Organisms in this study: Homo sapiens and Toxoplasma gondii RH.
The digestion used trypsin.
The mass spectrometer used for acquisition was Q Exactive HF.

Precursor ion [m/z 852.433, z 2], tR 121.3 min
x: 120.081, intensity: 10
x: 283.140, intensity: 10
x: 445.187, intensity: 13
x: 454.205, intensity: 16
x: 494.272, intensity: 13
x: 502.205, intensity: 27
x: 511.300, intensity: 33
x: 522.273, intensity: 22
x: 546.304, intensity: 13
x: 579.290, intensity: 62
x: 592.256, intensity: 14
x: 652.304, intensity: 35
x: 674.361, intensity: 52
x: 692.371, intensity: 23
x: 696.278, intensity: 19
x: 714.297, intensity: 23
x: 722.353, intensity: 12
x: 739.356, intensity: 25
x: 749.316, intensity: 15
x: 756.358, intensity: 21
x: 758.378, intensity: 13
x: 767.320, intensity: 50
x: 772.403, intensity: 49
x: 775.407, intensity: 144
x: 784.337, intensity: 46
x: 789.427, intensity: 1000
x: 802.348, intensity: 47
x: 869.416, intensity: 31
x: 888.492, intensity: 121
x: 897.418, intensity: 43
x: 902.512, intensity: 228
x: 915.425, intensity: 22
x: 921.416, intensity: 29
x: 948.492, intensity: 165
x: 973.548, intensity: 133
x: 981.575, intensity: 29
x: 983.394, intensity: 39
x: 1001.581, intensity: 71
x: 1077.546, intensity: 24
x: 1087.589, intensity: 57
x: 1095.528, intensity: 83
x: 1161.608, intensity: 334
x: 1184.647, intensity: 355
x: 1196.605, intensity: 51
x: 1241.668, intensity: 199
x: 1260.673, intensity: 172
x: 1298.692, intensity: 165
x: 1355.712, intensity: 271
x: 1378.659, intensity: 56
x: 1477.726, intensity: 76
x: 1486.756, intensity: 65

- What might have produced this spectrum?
  SGGFGGGPNALPLGSRPY (confidence 99%)

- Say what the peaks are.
  120.08 is F immonium | 283.14 is PNA internal | 445.19 is b6-H2O | 502.21 is b7-H2O | 511.30 is PLGSR internal | 522.27 is y4 | 579.29 is y5 | 674.36 is y6-H2O | 692.37 is y6 | 772.40 is y7-NH3 | 784.34 is b10-H2O | 789.43 is y7 | 802.35 is b10 | 897.42 is b11-H2O | 902.51 is y8 | 915.43 is b11 | 973.55 is y9 | 1087.59 is y10 | 1184.65 is y11 | 1241.67 is y12 | 1298.69 is y13 | 1355.71 is y14
Further peaks fit a co-eluting peptide: SVAGQVC(+57.02)LITGAGSGLGR, charge 2, m/z 851.95; its peaks: 546.30 is y6 | 775.41 is y9 | 888.49 is y10 | 1001.58 is y11 | 1161.61 is y12 | 1260.67 is y13